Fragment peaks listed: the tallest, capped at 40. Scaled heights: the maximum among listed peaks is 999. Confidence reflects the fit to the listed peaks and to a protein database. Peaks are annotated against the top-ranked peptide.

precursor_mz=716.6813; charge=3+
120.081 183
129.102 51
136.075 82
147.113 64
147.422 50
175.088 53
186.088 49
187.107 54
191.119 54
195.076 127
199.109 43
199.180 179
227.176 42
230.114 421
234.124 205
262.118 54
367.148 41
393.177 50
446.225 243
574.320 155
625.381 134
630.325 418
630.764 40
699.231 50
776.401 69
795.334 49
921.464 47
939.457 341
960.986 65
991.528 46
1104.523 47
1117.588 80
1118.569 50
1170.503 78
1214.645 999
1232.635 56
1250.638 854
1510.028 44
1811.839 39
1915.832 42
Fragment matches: 147.113 = y1 +K | 175.088 = y3^2 +SD | 446.225 = y4 +P | 574.320 = y5 +K | 776.401 = y6 +W[Oxidation] | 939.457 = y7 +Y | 1250.638 = y10 +PTI | 230.114 = b2 +TQ | 393.177 = b3 +Y | 129.102 = y1-H2O | 1232.635 = y10-H2O | 187.107 = int VS | 199.109 = int PT | 120.081 = imm(F) | 136.075 = imm(Y)
Putative peptide: TQYDVSGFPTIYW[Oxidation]KPSDK
ID confidence: fairly high, 90%
Modifications: oxidation on W13; Chemical formula: C100H142N22O31; Theoretical neutral mass: 2147.0211 Da; Backbone bonds with an ion: 9 of 17; Measured neutral mass: 2147.022 Da; Order not fixed by the main ion series: T1-Q2, D4-F8, P9-I11, S16-D17

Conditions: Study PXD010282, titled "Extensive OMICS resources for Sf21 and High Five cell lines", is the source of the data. The study's record names Spodoptera frugiperda and Trichoplusia ni. Experimental condition: strain: High Five; material: cells; extract: tryptic peptides, high pH reversed-phase prefractionated; method: MaxQuant Andromeda peak list, HCD FTMS. The proteins were cleaved with trypsin. The peak lists were processed by MaxQuant, which moves fragments of known charge to their 1+ m/z.